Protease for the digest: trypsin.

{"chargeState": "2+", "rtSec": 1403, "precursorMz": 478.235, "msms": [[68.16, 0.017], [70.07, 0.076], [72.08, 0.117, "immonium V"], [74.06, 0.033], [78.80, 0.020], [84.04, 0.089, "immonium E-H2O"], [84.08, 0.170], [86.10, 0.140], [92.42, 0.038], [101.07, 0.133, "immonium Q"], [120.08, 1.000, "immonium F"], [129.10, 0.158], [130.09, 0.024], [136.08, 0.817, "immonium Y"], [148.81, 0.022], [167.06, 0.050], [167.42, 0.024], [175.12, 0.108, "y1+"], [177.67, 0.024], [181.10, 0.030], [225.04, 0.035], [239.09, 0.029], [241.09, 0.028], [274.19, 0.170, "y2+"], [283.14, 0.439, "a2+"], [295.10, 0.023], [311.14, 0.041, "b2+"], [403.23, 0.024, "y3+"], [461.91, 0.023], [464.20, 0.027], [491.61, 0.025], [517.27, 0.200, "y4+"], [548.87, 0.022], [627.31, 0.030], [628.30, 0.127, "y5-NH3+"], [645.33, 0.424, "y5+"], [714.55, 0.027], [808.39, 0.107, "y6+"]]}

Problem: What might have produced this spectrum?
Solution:
  FYQNEVR (confident)